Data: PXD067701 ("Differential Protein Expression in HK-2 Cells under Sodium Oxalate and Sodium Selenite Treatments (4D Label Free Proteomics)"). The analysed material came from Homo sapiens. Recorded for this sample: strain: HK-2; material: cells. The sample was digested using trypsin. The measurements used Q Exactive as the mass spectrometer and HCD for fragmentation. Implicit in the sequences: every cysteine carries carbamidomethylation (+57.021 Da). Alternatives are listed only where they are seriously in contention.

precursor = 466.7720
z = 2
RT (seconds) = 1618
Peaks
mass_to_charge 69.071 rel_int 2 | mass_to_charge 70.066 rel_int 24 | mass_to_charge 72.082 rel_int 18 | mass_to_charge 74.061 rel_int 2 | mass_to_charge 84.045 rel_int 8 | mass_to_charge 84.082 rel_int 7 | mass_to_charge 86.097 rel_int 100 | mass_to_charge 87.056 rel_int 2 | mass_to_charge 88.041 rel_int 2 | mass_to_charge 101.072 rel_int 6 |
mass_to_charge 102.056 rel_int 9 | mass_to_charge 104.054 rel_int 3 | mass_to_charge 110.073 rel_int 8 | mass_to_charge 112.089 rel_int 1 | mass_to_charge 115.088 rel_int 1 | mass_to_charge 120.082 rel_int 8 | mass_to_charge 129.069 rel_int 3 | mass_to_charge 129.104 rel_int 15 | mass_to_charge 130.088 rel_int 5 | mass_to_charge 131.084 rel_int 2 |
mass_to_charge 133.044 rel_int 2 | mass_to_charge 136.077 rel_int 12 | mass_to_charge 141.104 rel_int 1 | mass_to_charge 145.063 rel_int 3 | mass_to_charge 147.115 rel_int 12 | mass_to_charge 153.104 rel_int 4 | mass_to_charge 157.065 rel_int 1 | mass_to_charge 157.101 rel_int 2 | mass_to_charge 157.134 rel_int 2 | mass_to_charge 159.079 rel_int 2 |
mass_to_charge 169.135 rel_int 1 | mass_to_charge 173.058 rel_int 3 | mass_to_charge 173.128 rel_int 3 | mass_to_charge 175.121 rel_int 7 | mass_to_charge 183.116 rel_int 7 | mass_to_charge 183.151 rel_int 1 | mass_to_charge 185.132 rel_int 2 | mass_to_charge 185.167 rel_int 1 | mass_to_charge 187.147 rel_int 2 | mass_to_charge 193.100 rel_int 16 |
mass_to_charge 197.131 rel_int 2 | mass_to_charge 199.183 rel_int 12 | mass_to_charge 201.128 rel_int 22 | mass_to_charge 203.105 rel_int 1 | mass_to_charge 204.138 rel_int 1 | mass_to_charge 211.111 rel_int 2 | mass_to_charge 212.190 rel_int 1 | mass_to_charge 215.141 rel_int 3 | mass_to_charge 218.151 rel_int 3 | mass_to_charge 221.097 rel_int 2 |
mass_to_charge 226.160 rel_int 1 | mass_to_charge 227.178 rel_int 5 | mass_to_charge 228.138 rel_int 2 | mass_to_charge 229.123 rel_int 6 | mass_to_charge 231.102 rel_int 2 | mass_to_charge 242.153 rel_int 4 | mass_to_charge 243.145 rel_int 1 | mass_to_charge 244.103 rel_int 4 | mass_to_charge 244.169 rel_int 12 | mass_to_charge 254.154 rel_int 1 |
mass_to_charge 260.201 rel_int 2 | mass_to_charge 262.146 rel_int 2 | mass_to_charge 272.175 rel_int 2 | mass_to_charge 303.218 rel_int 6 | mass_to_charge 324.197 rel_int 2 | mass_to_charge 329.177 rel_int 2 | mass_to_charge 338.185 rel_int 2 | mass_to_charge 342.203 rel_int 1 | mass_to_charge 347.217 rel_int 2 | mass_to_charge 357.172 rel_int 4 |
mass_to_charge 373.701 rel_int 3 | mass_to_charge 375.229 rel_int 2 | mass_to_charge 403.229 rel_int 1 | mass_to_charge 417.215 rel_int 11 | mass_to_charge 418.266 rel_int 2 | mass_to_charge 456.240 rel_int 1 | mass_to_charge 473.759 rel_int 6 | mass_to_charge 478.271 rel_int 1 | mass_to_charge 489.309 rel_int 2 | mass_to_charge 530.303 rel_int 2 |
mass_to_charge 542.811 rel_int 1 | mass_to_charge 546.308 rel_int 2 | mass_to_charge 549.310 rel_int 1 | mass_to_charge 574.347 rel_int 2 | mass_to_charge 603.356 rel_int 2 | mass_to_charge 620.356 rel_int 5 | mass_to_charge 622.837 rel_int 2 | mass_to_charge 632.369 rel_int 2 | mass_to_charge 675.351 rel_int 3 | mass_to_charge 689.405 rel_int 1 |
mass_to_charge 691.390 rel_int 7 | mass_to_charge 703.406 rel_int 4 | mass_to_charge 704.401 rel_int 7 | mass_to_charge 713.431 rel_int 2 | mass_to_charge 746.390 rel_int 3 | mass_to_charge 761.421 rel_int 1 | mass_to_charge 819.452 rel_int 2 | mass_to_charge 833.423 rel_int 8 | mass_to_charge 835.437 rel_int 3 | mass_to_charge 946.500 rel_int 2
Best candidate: GAIAMASIAK [very likely]
PTMs: none
Molecular formula: C40H73N11O12S
Calculated monoisotopic mass: 931.5161 Da
Error: +14.3 ppm
Explained intensity: 38%
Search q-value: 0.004
Protein: Proteasome adapter and scaffold protein ECM29 (ECPAS, Q5VYK3)
Location: 1547-1556
Organism: Homo sapiens
Order not shown by the fragments: G1-A2, A6-I8
Labelled peaks: [(147.12, "y1+"), (218.15, "y2+"), (489.31, "y5+"), (620.36, "y6+"), (691.39, "y7+"), (129.07, "b2+"), (242.15, "b3+"), (129.10, "y1-H2O+"), (130.09, "y1-NH3+"), (201.13, "y2-NH3+"), (101.07, "a2+"), (84.08, "Imm-K-NH3"), (86.10, "Imm-L/I"), (104.05, "Imm-M")]